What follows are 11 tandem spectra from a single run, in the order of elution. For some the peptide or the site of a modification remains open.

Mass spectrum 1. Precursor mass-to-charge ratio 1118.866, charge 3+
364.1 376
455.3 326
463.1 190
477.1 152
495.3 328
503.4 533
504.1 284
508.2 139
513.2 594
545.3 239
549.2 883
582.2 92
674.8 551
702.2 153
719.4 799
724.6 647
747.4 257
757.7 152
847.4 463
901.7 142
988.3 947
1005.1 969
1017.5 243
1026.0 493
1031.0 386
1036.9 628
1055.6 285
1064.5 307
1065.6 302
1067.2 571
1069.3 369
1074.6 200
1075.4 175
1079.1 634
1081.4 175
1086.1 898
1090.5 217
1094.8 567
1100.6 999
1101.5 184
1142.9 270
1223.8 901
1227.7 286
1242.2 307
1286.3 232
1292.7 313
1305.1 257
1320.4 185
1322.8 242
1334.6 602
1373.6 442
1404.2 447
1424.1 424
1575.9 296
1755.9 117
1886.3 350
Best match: no peptide assigned

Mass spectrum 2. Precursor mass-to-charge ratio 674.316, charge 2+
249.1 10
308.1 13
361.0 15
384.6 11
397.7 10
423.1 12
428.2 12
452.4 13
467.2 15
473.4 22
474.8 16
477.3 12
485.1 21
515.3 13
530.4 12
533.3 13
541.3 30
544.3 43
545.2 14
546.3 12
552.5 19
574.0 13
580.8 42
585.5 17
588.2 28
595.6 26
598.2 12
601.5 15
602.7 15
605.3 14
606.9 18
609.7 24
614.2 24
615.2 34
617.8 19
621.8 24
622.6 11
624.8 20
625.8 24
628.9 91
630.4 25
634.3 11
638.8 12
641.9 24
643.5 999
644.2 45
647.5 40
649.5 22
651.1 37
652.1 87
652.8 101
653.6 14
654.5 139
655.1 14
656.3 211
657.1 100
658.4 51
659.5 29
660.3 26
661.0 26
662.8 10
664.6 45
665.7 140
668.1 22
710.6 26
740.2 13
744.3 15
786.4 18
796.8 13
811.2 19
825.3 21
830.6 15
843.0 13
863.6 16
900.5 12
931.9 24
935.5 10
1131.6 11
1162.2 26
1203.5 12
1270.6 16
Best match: not identified

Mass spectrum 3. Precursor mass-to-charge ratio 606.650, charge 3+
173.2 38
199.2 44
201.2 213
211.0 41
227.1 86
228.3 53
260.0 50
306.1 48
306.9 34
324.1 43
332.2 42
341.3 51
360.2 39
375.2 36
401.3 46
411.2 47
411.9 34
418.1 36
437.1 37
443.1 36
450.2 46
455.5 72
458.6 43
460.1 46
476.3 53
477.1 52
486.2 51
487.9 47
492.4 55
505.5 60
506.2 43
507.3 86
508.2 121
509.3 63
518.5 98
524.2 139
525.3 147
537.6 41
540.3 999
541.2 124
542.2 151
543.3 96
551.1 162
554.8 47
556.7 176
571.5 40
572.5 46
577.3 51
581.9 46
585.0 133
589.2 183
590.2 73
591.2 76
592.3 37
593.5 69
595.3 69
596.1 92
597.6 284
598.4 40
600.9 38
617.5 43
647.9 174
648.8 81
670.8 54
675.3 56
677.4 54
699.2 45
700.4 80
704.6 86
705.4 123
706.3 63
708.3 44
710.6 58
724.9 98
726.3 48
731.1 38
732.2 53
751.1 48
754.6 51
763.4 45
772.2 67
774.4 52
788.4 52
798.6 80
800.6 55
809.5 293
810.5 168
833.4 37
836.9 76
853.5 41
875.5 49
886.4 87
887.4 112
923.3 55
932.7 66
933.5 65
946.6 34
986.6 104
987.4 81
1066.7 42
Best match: not identified

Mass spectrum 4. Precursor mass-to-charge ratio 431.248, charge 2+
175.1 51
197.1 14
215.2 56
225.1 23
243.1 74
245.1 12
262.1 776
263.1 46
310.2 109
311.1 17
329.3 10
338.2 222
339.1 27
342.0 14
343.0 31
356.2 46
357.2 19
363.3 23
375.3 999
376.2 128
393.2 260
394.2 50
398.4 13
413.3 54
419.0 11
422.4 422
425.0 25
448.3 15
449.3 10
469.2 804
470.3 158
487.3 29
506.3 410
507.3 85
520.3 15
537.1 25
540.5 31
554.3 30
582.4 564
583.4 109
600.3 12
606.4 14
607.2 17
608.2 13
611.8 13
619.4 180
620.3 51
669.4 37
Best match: ELLMLSR
How sure: very likely
Theoretical neutral mass: 860.4790 Da
Intensity explained: 87%
Cleavages seen: 5 of 6
Source protein: Small ribosomal subunit protein uS2 (rpsB, U1FGR2)
Annotation: 175.1 y1, 215.2 a2, 225.1 b2-18, 243.1 b2, 262.1 y2, 310.2 y5^2, 338.2 b3-18, 356.2 b3, 375.3 y3, 376.2 y3+i, 422.4 parent-18^2, 469.2 b4-18, 470.3 b4-18+i, 487.3 b4, 506.3 y4, 507.3 y4+i, 582.4 b5-18, 583.4 b5-18+i, 619.4 y5, 620.3 y5+i, 669.4 b6-18

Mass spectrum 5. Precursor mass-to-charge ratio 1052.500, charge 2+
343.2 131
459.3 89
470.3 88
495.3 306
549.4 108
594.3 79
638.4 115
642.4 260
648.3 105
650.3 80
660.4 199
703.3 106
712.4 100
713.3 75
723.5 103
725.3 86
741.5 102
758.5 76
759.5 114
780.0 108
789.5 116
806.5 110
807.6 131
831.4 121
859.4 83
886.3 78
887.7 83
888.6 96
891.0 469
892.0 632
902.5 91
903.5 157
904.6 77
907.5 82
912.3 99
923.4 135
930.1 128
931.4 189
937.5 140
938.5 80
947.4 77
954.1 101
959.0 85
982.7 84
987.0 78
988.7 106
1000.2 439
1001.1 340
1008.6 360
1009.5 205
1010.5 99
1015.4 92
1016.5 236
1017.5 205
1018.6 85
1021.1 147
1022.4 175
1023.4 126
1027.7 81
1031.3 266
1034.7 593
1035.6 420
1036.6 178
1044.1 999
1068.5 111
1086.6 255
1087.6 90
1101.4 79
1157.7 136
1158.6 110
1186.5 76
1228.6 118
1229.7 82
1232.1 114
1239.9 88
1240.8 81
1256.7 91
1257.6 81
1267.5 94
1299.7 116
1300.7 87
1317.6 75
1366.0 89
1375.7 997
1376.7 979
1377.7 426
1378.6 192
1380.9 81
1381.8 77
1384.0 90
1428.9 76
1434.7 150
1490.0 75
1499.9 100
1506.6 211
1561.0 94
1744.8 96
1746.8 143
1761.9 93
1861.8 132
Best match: QDKDELFAAALAEEDDAPR
How sure: near certain
Theoretical neutral mass: 2102.9756 Da
Intensity explained: 24%
Cleavages seen: 9 of 18
Source protein: Small ribosomal subunit protein bS16 (rpsP, U1F7Q9)
Annotation: 343.2 y3, 459.3 a4, 470.3 b4-17, 712.4 b6-17, 831.4 y7, 859.4 b7-17, 902.5 y8, 947.4 b8, 988.7 y18^2, 1015.4 y9, 1068.5 y10-18, 1086.6 y10, 1087.6 y10+i, 1157.7 y11, 1158.6 y11+i, 1228.6 y12, 1229.7 y12+i, 1375.7 y13, 1376.7 y13+i, 1744.8 b16-17, 1761.9 b16

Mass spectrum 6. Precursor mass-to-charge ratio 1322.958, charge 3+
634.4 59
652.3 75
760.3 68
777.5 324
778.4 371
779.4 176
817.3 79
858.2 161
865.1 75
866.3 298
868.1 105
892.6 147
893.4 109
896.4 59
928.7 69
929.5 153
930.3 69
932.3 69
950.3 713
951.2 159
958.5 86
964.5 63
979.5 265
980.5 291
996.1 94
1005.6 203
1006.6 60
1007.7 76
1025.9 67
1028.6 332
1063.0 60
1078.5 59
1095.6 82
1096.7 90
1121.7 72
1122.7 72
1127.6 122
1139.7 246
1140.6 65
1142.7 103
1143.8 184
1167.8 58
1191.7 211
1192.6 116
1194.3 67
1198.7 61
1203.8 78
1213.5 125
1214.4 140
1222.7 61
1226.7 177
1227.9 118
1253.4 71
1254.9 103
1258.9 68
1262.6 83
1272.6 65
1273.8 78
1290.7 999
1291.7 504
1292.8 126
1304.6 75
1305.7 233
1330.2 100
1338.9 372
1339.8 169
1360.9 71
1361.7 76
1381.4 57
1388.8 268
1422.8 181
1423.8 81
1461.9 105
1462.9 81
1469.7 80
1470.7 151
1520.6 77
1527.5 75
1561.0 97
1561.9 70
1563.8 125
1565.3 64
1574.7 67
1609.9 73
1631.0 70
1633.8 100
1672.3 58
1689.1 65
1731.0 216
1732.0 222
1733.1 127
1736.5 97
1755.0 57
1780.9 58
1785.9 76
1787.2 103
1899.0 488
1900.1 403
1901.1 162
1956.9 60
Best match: none found

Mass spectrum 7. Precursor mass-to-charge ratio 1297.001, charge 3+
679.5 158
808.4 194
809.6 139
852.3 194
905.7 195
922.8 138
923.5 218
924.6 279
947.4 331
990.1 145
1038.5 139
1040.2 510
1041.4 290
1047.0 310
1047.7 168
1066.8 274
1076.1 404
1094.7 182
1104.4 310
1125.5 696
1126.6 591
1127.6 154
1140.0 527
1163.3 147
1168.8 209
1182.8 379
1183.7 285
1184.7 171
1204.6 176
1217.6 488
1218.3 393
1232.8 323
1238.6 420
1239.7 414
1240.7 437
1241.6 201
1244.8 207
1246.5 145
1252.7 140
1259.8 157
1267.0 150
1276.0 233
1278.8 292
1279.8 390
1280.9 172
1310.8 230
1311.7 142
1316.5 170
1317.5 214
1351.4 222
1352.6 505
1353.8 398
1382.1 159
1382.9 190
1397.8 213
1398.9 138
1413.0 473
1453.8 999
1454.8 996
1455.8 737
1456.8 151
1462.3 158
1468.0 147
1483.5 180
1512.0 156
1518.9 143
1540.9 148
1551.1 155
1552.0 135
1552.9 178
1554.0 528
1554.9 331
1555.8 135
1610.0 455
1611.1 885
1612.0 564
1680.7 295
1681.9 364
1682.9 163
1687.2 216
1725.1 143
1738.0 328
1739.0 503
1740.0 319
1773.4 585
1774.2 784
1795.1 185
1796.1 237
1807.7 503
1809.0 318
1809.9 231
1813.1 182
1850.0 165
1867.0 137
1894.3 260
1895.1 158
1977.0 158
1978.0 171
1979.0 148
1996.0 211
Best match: ANDIATALGGPC(cam)LRIDDLRADDLVNVVSQLDPTQPR
How sure: toss-up
Annotation: 808.4 y7-18, 1038.5 b20-18^2, 1259.8 b24-18^2, 1680.7 y15, 1681.9 y15+i, 1795.1 y33^2, 1796.1 y16, 1867.0 y17 or b18

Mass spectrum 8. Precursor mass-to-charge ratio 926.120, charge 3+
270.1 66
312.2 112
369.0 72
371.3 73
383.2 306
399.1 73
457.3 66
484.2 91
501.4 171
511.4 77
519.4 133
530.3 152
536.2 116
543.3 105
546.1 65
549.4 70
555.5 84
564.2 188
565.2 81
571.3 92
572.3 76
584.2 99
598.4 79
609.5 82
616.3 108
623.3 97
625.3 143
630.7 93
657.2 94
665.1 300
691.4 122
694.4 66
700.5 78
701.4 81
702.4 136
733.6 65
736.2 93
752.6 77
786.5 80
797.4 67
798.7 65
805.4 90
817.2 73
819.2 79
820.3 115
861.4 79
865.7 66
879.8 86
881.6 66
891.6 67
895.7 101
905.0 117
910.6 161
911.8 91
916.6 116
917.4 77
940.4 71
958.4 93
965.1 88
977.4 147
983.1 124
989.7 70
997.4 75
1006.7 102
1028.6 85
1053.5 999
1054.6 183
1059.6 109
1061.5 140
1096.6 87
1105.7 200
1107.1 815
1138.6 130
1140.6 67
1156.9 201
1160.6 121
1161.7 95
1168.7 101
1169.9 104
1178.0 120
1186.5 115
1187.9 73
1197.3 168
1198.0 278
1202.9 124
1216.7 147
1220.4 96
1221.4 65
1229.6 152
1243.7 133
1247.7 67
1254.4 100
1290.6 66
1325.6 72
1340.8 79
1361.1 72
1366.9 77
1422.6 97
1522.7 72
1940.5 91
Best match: unassigned

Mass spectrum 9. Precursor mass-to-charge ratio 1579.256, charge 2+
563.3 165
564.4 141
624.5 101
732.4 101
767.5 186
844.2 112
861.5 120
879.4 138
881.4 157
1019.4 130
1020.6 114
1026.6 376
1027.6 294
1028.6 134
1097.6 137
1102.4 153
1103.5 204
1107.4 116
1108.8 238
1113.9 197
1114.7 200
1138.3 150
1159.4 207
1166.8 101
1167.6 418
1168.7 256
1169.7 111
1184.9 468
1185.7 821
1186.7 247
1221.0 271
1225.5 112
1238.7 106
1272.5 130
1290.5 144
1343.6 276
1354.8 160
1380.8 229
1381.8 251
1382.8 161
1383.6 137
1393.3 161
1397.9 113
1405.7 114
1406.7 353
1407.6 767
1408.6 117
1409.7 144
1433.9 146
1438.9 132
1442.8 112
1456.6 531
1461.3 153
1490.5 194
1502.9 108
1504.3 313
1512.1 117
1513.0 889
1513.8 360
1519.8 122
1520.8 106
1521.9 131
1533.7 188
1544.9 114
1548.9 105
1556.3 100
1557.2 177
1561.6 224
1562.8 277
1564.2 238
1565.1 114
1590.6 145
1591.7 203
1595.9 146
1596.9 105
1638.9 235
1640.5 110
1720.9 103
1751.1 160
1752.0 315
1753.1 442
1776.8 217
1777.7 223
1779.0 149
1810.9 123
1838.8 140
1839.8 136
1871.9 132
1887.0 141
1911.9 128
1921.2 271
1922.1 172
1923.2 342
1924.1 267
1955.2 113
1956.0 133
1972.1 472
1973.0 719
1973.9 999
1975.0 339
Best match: unassigned

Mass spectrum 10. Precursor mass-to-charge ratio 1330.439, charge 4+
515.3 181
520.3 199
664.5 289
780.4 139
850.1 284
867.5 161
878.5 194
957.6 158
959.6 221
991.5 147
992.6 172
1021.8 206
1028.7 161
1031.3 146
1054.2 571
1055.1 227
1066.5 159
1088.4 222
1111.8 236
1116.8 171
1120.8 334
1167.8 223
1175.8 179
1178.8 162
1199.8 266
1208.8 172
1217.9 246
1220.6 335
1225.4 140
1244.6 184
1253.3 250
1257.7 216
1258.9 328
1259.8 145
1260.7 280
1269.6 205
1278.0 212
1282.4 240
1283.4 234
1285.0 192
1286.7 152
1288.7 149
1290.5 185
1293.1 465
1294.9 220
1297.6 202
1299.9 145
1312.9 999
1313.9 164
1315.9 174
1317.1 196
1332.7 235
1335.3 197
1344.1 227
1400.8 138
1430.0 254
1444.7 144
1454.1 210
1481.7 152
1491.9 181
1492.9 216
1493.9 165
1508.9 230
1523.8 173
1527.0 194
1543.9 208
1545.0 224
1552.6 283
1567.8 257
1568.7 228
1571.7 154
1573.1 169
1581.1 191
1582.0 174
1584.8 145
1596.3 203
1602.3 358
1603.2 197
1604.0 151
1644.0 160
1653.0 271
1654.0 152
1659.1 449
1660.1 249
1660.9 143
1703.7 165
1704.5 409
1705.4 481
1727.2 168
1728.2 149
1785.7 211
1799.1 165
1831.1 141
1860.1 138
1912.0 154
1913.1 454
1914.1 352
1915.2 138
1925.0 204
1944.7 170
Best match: none found

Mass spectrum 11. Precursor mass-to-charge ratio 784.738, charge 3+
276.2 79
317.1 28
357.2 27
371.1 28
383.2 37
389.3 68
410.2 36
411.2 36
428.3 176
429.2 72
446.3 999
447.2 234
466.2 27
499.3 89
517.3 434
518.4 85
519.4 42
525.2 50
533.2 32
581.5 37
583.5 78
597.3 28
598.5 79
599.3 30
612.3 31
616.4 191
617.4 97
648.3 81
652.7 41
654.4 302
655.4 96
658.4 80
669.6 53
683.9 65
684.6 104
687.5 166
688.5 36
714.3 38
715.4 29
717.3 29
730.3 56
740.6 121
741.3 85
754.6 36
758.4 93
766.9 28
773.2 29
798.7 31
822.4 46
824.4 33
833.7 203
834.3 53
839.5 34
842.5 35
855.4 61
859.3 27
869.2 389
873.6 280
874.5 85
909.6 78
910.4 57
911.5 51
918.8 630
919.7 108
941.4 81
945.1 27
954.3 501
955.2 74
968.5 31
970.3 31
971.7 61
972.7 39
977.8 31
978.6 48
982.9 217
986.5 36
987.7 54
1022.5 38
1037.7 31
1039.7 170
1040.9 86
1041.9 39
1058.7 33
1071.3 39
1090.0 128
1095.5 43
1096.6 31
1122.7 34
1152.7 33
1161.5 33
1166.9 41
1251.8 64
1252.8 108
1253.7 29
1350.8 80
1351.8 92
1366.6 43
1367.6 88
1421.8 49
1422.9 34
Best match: unknown

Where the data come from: Organism of origin: Cutibacterium granulosum DSM 20700. Digestion: trypsin. Data were collected with CID fragmentation on Orbitrap Fusion Lumos. MS2 resolution: low (0.5 m/z tolerance).